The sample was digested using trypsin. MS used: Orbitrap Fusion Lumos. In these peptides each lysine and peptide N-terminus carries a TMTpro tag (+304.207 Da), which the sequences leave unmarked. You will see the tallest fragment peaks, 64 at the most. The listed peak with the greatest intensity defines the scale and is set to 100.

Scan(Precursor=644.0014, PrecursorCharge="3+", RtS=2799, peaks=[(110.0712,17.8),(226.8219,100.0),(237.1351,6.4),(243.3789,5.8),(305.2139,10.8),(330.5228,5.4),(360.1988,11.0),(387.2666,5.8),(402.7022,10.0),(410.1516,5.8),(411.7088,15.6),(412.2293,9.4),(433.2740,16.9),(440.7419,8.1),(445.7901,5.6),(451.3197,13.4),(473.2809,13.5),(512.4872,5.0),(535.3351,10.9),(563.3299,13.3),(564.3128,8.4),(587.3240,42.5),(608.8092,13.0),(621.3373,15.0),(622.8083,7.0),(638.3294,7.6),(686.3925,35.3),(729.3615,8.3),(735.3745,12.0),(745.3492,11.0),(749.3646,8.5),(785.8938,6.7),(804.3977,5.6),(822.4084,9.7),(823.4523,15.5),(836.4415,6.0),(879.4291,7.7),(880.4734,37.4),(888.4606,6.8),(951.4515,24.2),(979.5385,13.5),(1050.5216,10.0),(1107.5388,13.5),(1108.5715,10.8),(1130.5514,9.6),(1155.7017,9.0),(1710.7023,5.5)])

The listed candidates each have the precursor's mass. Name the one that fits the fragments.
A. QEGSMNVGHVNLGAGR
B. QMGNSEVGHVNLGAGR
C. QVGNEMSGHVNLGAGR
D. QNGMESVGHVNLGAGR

QMGNSEVGHVNLGAGR, candidate B. Matches (b and y ions) = 17 for A, 22 for B, 15 for C and 18 for D.

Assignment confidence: firm, 99%
Matched peaks:
mz,ion
360.1988,y4
473.2809,y5
587.3240,y6
686.3925,y7
823.4523,y8
412.2293,y8 2+
880.4734,y9
440.7419,y9 2+
979.5385,y10
1108.5715,y11
749.3646,y15 2+
433.2740,b1
564.3128,b2
621.3373,b3
735.3745,b4
822.4084,b5
951.4515,b6
1050.5216,b7
1107.5388,b8
622.8083,b9 2+
729.3615,b11 2+
785.8938,b12 2+
804.3977,b5-H2O
638.3294,precursor-NH3 3+
237.1351,int HV
110.0712,imm(H)
305.2139,intact tag